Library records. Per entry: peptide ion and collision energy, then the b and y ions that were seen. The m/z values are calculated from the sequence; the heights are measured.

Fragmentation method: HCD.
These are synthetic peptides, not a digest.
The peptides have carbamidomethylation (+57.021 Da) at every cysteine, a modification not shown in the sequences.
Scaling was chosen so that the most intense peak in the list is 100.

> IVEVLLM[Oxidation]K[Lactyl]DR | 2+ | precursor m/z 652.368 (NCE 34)
175.119=100 y1;
213.160=69 b2;
290.146=17 y2;
342.202=66 b3;
441.271=22 b4;
490.262=22 y3;
637.297=34 y4;
750.381=55 y5;
863.466=53 y6;
962.534=30 y7;
1091.577=51 y8;
1190.645=17 y9

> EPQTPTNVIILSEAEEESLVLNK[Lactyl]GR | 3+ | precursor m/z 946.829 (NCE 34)
175.119=100 y1;
227.103=15 b2;
232.140=16 y2;
432.257=12 y3;
546.299=45 y4;
659.383=79 y5;
758.452=57 y6;
768.352=14 b7;
867.421=21 b8;
871.536=27 y7;
958.568=40 y8;
980.505=36 b9;
1087.611=22 y9;
1093.589=28 b10;
1216.653=18 y10;
1345.696=27 y11

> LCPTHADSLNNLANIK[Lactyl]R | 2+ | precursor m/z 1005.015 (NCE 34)
175.119=69 y1;
375.235=13 y2;
488.319=11 y3;
602.362=23 y4;
673.399=29 y5;
769.408=53 y13 2+;
786.483=14 y6;
868.458=42 y15 2+;
900.526=25 y7;
1014.569=29 y8;
1127.653=23 y9;
1214.685=72 y10;
1329.712=92 y11;
1400.749=100 y12;
1537.808=36 y13;
1638.856=11 y14;
1735.909=26 y15

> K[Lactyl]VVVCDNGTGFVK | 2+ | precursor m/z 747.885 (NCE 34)
147.113=11 y1;
246.181=8 y2;
300.192=100 b2;
393.250=5 y3;
399.260=67 b3;
450.271=22 y4;
472.729=1 b8 2+;
498.329=5 b4;
551.319=10 y5;
608.340=17 y6;
722.383=26 y7;
837.410=19 y8